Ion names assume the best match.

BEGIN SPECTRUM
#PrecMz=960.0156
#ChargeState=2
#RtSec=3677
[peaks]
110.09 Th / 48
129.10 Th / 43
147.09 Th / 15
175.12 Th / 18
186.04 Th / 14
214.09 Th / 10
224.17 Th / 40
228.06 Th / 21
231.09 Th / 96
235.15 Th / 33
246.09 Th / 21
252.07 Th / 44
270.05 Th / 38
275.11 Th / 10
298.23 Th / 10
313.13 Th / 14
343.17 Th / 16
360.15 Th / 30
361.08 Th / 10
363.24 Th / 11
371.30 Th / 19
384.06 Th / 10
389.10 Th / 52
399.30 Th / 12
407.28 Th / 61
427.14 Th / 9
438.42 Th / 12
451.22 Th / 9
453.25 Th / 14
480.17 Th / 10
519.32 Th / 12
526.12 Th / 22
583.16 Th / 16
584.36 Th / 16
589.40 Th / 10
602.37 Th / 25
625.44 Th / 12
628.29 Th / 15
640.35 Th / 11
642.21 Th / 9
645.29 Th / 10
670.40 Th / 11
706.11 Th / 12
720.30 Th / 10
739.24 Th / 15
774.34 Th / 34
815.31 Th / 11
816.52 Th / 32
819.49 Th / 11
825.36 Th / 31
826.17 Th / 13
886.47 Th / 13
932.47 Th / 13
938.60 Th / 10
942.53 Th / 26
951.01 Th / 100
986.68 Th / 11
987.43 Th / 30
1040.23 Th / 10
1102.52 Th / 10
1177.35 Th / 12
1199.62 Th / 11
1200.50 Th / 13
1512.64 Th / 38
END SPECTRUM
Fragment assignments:
H immonium	110.09
y1-H2O	129.10
y1	147.09
y2-H2O	228.06
y2	246.09
b2-H2O	252.07
b2	270.05
y3-NH3	343.17
y3	360.15
y3 13C	361.08
b3-H2O	389.10
b3	407.28
y5	602.37
b6	720.30
y7	774.34
b7-H2O	815.31
y15^2	825.36
b8	932.47
precursor-H2O^2	951.01
y9	987.43
y11	1199.62
y14	1512.64
Assignment: [+42.0106]-VKHPSEIVNVGDEINVK, likely, 75% / VK[+42.0106]HPSEIVNVGDEINVK, unlikely, 5%
These differ only in where the modification sits.
Neutral mass: 1918.017 Da

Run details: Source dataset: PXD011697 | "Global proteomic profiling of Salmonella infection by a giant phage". Organism(s): Salmonella phage SPN3US. The sample: material: cells; medium: M9CA medium with glucose. Enzyme used for proteolysis: trypsin. Mass spectrometer: Orbitrap Fusion Lumos. Fragment masses are of low resolution, good to about 0.5 m/z.